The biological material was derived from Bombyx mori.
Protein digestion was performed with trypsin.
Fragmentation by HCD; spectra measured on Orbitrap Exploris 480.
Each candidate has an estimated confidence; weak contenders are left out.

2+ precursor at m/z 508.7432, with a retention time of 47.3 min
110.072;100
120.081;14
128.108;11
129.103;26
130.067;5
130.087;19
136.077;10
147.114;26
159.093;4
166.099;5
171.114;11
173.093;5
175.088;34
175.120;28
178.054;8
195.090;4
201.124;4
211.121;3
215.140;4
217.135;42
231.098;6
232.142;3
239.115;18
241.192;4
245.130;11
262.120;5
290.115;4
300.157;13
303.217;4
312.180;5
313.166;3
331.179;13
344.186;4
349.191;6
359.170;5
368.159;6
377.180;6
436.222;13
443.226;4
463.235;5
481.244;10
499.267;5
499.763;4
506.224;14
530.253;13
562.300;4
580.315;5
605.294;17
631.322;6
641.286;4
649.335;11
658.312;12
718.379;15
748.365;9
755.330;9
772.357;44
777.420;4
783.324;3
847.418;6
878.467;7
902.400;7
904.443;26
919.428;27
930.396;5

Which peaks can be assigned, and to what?
110.072 Imm-H | 120.081 Imm-F | 175.120 y1 | 217.135 a2 | 245.130 b2 | 262.120 int. FN | 312.180 y2 | 331.179 a3 | 359.170 b3 | 530.253 y4 | 641.286 y5-NH3 | 658.312 y5 | 755.330 y6-NH3 | 772.357 y6 | 902.400 y7-NH3 | 919.428 y7

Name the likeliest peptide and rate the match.
PFNQSMHR - very strong

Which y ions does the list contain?
y1, y2, y4, y5, y6 and y7.